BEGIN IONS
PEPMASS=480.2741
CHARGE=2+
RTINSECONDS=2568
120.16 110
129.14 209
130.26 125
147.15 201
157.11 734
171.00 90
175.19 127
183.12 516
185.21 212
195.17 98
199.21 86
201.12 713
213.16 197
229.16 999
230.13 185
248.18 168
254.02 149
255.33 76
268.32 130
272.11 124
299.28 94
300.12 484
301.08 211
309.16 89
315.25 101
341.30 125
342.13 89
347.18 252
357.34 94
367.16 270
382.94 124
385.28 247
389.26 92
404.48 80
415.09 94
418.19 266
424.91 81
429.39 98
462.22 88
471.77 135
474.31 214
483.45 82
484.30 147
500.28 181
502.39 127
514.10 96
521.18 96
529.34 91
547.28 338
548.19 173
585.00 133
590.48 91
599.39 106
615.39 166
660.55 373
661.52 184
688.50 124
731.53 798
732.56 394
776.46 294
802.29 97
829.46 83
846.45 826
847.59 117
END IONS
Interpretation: IDAIEAVTK
Confidence in the match: 0.99
Modifications: none | Molecular formula: C42H74N10O15 | Matched intensity: 48% | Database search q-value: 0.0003 | Precursor neutral mass: 958.534 Da
Fragment matches:
229.16: b2
846.45: y8
731.53: y7
201.12: a2
300.12: b3
732.56: y7 M+1
660.55: y6
547.28: y5
418.19: y4
347.18: y3
129.14: y1-H2O
147.15: y1
661.52: y6 M+1
248.18: y2
272.11: a3
847.59: y8 M+1
529.34: y5-H2O
829.46: y8-NH3

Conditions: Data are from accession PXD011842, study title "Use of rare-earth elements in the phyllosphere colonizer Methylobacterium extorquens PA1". Source species: Methylorubrum extorquens PA1. Cleaved with trypsin. Data were collected with HCD fragmentation on Orbitrap Fusion. Fragment masses are of low resolution, good to about 0.5 m/z.